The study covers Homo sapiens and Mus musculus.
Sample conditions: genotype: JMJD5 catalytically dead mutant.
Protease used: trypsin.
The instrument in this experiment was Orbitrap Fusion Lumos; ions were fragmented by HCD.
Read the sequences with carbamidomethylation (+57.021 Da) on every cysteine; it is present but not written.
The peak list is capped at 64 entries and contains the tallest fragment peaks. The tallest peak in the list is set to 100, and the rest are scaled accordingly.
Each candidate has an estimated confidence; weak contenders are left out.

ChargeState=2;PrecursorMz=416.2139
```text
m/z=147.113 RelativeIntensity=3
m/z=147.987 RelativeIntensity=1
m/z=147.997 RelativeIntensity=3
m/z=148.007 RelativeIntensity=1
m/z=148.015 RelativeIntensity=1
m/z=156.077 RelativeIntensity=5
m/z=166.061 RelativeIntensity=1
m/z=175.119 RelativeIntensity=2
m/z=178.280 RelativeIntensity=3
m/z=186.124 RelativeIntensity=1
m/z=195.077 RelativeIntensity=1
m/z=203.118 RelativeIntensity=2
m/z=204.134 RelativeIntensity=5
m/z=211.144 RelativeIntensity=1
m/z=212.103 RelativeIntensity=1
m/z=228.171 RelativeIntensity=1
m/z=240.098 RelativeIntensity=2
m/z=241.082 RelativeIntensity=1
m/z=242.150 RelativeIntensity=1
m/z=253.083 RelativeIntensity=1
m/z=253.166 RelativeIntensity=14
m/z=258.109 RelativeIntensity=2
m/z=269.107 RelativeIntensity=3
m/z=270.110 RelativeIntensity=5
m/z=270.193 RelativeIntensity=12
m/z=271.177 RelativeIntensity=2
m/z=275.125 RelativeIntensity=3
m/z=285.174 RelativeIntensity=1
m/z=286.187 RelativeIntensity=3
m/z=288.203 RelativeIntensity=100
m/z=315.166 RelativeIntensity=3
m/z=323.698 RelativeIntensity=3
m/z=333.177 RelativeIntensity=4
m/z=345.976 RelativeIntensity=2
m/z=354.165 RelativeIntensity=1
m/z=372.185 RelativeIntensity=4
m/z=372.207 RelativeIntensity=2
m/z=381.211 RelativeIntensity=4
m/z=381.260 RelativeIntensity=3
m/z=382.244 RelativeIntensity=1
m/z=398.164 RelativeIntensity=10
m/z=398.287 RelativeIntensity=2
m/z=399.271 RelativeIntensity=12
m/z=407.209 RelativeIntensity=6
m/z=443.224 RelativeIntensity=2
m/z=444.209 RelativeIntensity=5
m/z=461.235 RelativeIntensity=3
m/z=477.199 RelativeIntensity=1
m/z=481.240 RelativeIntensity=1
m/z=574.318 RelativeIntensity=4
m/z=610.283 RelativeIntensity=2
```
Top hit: QEIQEGK (0.99)
Mods: none; Matched intensity: 17%; Observed mass: 830.413 Da; Order not shown by the fragments: Q1-E2
Peaks accounted for: 147.113 (y1), 204.134 (y2), 333.177 (y3), 461.235 (y4), 574.318 (y5), 258.109 (b2), 186.124 (y2-H2O), 315.166 (y3-H2O), 443.224 (y4-H2O), 444.209 (y4-NH3), 240.098 (b2-H2O), 241.082 (b2-NH3), 354.165 (b3-NH3), 481.240 (b4-H2O), 610.283 (b5-H2O), 407.209 (precursor-H2O++)